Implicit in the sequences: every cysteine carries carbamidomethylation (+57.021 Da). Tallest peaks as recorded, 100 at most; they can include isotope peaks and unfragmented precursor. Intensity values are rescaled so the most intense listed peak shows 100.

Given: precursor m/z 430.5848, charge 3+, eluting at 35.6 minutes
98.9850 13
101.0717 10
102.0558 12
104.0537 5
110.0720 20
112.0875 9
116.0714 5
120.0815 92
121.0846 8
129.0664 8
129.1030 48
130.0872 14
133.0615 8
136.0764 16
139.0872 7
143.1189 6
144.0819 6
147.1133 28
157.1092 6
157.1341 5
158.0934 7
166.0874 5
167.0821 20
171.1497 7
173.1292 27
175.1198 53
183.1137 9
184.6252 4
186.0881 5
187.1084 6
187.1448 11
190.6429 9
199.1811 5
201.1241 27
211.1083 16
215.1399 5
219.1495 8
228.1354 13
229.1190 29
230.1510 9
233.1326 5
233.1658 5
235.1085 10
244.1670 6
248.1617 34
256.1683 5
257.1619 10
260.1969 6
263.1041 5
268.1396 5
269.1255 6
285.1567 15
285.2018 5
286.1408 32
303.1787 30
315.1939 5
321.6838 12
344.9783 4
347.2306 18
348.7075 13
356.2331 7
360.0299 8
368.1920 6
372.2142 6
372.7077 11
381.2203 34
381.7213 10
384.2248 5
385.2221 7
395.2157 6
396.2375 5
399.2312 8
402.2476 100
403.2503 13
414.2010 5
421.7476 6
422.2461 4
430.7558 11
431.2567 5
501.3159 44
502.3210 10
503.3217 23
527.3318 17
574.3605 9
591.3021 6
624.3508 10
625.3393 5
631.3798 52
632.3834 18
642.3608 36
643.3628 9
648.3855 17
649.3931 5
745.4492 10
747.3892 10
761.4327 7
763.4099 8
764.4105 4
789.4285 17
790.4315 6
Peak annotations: 175.1198: y1, 303.1787: y2, 402.2476: y3, 501.3159: y4, 648.3855: y5, 763.4099: y6, 285.2018: b2, 527.3318: b4, 642.3608: b5, 321.6838: b5^2+, 789.4285: b6, 395.2157: b6^2+, 157.1092: y1-H2O, 158.0934: y1-NH3, 385.2221: y3-NH3, 190.6429: b3-H2O^2+, 624.3508: b5-H2O, 625.3393: b5-NH3, 761.4327: a6, 101.0717: imm Q, 102.0558: imm E, 112.0875: imm R-NH3, 120.0815: imm F, 121.0846: imm F M+1, 403.2503: y3 M+1, 502.3210: y4 M+1, 643.3628: b5 M+1, 649.3931: y5 M+1, 764.4105: y6 M+1, 790.4315: b6 M+1
What it could be: {"RKLEDFVVQR": "firm, 99%"}
Mods: none | Molecular formula: C57H96N18O16 | Calculated monoisotopic mass: 1288.7252 Da | Mass error: +5.7 ppm | Explained intensity: 41% | Observed mass: 1288.733 Da | Order not shown by the fragments: R1-K2, L3-E4

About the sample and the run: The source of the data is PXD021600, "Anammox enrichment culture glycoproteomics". Organisms in this study: Candidatus Kuenenia stuttgartensis and Candidatus Brocadia sapporoensis. The sample: material: enrichment culture biomass. Enzyme used for proteolysis: trypsin. For these measurements the instrument was Q Exactive and fragmentation was done by HCD.